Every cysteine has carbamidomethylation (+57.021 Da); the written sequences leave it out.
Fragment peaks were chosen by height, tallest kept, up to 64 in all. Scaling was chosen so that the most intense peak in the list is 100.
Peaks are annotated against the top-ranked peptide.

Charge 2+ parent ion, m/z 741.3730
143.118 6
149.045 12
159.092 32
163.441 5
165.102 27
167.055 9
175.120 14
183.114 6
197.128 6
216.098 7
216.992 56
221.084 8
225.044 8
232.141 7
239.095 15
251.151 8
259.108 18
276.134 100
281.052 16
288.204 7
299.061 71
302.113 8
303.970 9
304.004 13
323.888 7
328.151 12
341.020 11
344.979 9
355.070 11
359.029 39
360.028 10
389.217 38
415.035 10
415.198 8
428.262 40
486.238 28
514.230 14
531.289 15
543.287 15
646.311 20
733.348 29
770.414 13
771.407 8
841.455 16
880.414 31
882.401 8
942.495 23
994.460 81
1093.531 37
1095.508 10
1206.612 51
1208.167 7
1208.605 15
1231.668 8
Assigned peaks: y1 +R 175.12 | y2 +L 288.20 | y4 +NE 531.29 | y5 +D 646.31 | y6 +S 733.35 | y7 +F 880.41 | y8 +N 994.46 | y9 +V 1093.53 | y10 +L 1206.61 | b2 +FQ 276.13 | b3 +L 389.22 | b2-NH3 259.11
First choice: FQLVNFSDNELR
Match confidence: 99%
Mods: none | Formula: C66H100N18O21 | Calculated mass: 1480.7310 Da | Intensity explained: 41% | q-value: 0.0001 | Species: Danio rerio | Neutral mass: 1480.731 Da | Residues whose order the peaks leave open: F1-Q2, N9-E10

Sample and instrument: Sample source (organism): Danio rerio. Recorded for this sample: material: photoreceptor outer segments (retina); genotype: bbs1 knockout; time: adult, 5 months; extract: sucrose gradient enriched outer segments. The proteins were cleaved with trypsin. Instrument used: Q Exactive HF. Fragmentation used: HCD.